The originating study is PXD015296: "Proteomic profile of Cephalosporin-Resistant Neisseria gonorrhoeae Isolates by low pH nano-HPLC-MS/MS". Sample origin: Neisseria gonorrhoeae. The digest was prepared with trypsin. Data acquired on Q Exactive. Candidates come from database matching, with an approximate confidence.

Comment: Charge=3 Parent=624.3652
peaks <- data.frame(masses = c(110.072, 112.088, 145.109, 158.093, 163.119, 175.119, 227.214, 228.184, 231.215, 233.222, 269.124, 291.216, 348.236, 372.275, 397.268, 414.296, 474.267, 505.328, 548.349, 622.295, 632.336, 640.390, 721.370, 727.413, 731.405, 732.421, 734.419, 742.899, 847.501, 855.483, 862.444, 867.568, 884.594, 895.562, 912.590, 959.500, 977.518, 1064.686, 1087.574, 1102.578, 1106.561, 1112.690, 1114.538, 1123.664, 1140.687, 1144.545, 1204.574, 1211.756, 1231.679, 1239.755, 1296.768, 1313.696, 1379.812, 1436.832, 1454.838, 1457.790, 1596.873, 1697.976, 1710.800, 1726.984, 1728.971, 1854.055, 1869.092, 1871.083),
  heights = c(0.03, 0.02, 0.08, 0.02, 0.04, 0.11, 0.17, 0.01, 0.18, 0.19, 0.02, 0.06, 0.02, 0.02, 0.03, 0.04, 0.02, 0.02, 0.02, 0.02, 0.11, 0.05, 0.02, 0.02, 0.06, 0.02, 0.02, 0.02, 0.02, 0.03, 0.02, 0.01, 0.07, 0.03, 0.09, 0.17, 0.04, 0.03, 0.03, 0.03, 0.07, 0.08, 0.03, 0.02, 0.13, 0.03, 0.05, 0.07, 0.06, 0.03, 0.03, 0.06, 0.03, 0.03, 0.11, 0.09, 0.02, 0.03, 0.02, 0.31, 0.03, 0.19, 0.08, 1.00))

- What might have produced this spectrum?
  [iTRAQ4plex]-LRPEK[iTRAQ4plex]PMVGTGIER - 99%

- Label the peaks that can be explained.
  175.119: y1 | 474.267: y4 | 632.336: y6 | 731.405: y7 | 862.444: y8 | 959.500: y9 | 1457.790: y12 | 414.296: b2 | 640.390: b4 | 912.590: b5 | 505.328: b6^2+ | 1140.687: b7 | 1239.755: b8 | 1296.768: b9 | 1454.838: b11 | 158.093: y1-NH3 | 1596.873: y13-NH3 | 397.268: b2-NH3 | 895.562: b5-NH3 | 1123.664: b7-NH3 | 1379.812: b10-H2O | 1436.832: b11-H2O | 884.594: a5 | 1112.690: a7 | 1211.756: a8 | 1871.083: p | 112.088: imm(R-NH3) | 145.109: intact tag

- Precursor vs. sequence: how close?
  The expected m/z is 624.3640, making the error +1.9 ppm.

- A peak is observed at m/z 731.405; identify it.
  What appears at m/z 731.405 is y7, namely the last 7 residues (VGTGIER), charge 1+.

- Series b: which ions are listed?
  b2, b4, b5, b6, b7, b8, b9 and b11.

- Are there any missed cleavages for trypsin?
  No site was missed.